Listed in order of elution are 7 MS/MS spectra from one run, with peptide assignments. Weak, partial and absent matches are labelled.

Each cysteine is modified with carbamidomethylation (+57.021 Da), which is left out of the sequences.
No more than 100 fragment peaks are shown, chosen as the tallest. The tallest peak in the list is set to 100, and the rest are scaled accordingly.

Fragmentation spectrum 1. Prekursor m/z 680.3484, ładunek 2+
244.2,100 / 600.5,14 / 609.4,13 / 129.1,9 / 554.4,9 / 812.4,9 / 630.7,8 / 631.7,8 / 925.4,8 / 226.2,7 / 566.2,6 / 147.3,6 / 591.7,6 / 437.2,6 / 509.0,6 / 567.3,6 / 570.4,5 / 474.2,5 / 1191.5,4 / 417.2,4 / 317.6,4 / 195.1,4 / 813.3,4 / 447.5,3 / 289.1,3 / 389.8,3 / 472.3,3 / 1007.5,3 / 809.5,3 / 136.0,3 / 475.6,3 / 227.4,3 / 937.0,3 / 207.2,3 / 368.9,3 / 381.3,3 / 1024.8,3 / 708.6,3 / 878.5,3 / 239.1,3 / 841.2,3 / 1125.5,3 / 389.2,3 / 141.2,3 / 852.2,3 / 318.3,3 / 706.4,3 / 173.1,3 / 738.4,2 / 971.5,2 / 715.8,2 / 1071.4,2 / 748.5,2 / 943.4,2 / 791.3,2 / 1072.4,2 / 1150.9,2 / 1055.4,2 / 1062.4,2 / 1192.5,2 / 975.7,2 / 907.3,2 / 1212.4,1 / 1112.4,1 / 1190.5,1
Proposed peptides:
#1 QDNEDKVNKAAK | 0.50
Labelled peaks: 129.1 is y1-H2O; 147.3 is y1; 226.2 is b2-H2O; 244.2 is b2; 289.1 is y3; 417.2 is y4; 630.7 is y6; 812.4 is b7-NH3; 813.3 is b7-NH3 isotope; 925.4 is b8-H2O; 943.4 is b8; 1071.4 is b9; 1072.4 is b9 isotope; 1125.5 is b10-NH3

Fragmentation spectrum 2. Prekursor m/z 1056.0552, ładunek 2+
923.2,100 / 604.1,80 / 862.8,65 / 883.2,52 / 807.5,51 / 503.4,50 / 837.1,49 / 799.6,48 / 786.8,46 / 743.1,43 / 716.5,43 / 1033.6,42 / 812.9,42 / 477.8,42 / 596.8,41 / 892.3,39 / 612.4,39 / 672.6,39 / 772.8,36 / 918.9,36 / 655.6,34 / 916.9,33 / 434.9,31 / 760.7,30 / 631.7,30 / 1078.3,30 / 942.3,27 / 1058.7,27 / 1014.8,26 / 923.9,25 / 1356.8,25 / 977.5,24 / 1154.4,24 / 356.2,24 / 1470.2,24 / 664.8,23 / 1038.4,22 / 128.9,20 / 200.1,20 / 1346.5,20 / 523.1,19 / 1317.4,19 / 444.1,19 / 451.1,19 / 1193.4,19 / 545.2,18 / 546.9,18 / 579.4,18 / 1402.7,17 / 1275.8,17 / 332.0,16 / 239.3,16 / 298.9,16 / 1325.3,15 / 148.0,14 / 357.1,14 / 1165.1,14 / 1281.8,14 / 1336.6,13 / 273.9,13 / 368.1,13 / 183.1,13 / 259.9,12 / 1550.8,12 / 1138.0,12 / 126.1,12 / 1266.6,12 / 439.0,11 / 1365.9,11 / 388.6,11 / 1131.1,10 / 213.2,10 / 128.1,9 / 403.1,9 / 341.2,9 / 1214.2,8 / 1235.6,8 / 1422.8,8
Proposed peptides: unknown

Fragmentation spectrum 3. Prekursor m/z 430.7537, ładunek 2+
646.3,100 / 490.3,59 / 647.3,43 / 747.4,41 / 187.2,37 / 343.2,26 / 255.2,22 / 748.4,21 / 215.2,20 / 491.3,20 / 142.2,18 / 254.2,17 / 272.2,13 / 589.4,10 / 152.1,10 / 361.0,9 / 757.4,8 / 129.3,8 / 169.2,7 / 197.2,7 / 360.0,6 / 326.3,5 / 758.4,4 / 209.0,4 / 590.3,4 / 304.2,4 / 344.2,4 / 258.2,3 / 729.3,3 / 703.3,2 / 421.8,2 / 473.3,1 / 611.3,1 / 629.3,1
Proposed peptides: unassigned

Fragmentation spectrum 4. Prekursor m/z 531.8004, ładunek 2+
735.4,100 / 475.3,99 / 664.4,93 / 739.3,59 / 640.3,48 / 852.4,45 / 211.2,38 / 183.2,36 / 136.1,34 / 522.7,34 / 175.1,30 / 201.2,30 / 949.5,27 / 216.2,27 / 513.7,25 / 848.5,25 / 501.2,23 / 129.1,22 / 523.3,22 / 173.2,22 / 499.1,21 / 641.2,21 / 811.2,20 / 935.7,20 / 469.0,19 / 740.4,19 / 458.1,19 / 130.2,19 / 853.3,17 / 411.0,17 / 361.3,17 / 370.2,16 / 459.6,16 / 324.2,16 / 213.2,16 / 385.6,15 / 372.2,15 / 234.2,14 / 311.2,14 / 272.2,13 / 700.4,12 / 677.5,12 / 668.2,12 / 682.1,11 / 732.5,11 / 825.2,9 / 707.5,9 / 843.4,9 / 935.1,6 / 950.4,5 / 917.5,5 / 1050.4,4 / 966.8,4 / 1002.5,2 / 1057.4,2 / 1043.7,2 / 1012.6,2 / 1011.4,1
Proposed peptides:
#1 LPLVNSYTR | 0.75
Labelled peaks: 136.1 is immonium Y; 175.1 is y1; 183.2 is a2; 211.2 is b2; 324.2 is b3; 370.2 is y6^2+; 475.3 is y8^2+; 522.7 is precursor-H2O^2+; 640.3 is y5; 641.2 is y5 isotope; 739.3 is y6; 740.4 is y6 isotope; 852.4 is y7; 853.3 is y7 isotope; 949.5 is y8; 950.4 is y8 isotope

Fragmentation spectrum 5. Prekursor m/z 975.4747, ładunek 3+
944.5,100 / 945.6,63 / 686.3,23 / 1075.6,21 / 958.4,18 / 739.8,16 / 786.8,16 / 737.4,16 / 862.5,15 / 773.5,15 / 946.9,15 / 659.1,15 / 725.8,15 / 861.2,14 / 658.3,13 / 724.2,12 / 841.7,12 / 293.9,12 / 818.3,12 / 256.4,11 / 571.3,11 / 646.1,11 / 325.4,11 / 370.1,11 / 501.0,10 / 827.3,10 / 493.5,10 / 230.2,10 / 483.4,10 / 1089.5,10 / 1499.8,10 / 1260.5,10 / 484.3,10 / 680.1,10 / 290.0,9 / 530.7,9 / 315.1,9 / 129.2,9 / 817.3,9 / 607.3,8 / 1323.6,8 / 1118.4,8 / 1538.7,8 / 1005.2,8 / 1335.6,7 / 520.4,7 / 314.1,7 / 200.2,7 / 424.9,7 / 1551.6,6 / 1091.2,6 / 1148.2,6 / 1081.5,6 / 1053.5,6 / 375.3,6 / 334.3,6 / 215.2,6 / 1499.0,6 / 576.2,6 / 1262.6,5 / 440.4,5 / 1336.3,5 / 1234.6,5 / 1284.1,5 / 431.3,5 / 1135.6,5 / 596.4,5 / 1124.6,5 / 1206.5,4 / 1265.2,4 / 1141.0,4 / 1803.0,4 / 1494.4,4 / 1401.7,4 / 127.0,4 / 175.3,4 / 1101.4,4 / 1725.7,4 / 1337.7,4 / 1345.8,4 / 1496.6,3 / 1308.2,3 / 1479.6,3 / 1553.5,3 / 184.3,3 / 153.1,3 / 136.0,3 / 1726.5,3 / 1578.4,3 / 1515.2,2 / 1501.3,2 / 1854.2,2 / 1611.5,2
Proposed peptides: unknown

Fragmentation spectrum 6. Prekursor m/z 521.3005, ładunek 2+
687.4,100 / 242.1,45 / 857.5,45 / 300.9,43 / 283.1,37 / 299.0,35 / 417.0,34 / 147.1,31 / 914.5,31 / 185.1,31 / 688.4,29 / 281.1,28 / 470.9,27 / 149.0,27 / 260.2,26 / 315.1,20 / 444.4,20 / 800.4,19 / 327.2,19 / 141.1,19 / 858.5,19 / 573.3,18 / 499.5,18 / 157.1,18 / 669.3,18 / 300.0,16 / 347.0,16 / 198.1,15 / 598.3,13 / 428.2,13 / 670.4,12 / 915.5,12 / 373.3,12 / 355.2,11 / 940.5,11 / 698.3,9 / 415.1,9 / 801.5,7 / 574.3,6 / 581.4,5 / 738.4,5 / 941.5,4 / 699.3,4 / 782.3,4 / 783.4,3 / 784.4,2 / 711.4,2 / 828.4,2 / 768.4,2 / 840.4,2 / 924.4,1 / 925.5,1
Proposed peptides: no reliable match

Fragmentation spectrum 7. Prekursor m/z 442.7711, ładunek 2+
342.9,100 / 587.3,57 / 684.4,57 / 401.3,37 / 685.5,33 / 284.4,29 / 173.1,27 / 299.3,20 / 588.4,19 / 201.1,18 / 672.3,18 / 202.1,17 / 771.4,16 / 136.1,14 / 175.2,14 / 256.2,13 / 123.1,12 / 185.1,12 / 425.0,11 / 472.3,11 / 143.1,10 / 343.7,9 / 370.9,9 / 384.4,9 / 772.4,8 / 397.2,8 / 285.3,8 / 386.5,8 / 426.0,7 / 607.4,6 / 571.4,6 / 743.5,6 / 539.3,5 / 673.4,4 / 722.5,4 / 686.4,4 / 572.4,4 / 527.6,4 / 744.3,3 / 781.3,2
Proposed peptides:
#1 ISPWLLR | 0.85
Matched intensity: 60% | Backbone bonds with an ion: 5 of 6 | Order not fixed by the main ion series: none
Labelled peaks: 173.1 is a2; 175.2 is y1; 201.1 is b2; 342.9 is y5^2+; 386.5 is y6^2+; 401.3 is y3; 587.3 is y4; 588.4 is y4 isotope; 684.4 is y5; 685.5 is y5 isotope; 771.4 is y6; 772.4 is y6 isotope

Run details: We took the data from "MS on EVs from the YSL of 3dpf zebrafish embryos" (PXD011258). The sample was sourced from Danio rerio. Experimental condition: material: extracellular vesicles. Digest: trypsin. Which instrument and fragmentation? LTQ Orbitrap and HCD. Fragment tolerance: 0.5 m/z.